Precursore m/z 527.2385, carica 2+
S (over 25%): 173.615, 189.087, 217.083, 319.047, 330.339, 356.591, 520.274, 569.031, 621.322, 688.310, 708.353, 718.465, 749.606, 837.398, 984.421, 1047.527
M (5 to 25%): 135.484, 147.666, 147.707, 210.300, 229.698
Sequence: SEESTASGASK
Certainty: fairly confident, 90%
PTMs: none
Calculated monoisotopic mass: 1052.4622 Da
Mass error: +0.2 ppm
Intensity explained: 50%
Backbone bonds with an ion: 4 of 10
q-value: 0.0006
Neutral mass: 1052.462 Da
Stretches of unproven order: S1-E2, A6-K11
Ion assignments: 189.09 (a(2)+); 217.08 (b(2)+); 520.27 (y(6)+); 621.32 (y(7)+); 708.35 (y(8)+); 837.40 (y(9)+)

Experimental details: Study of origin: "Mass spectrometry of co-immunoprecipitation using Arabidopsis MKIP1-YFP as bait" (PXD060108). Organism(s): Arabidopsis thaliana. Soluble leaf proteins immunoprecipitated with anti-YFP µMACS beads; TCA precipitation, microwave trypsin digestion, optional Phoenix cleanup; nanoAcquity C18 90-min gradient, Q Exactive DDA top12 HCD; MaxQuant. Enzyme: trypsin. Spectra were acquired on Q Exactive. The peak lists were processed by MaxQuant, which moves fragments of known charge to their 1+ m/z.